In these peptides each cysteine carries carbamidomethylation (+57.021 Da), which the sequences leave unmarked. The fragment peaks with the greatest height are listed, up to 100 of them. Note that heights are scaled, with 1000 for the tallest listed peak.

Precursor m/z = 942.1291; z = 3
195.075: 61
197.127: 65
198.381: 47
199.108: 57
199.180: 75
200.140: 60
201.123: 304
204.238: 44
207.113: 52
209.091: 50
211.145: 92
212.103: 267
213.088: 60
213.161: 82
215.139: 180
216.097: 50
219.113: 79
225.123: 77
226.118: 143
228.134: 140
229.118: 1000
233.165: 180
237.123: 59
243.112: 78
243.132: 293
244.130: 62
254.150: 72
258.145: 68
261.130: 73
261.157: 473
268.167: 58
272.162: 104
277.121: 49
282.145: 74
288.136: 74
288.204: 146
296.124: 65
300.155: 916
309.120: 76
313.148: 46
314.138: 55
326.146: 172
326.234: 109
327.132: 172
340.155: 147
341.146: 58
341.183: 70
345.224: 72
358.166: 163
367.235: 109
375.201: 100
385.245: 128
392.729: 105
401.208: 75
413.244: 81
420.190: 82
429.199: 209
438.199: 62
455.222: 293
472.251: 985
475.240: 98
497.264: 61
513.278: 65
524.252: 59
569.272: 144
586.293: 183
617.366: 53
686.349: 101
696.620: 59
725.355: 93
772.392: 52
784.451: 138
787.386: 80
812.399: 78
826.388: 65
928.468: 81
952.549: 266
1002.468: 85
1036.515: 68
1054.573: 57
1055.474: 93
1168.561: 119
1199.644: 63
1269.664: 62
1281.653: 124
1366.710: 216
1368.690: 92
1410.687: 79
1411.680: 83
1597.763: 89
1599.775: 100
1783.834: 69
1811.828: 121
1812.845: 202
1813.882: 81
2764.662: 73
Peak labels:
229.12: b2
472.25: y4
300.16: b3
261.16: y2
201.12: a2
243.13: internal-LE
455.22: y4-NH3
212.10: internal-NP
429.20: internal-DALE
586.29: y5
215.14: internal-LE-CO
326.15: internal-NPN
327.13: internal-PDN
358.17: y3-NH3
569.27: y5-NH3
228.13: internal-GGL
385.25: a4
1168.56: b21-NH3²⁺
272.16: a3
375.20: y3
725.36: internal-PDNRIE
1002.47: y8
413.24: b4
225.12: internal-LE-H2O
288.14: internal-TW
282.15: b3-H2O
1783.83: y16-NH3
513.28: internal-NRIE
244.13: y2-NH3
213.09: internal-PD
Hits:
  LDALEPDNRIESEGGLIETWNPNNK 0.85
Modified residues: none; Mass error: -0.7 ppm; Order not fixed by the main ion series: L1-D2, E5-I17, E18-W20, N24-K25

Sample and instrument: Protein digestion was performed with trypsin. Which fragmentation method? HCD.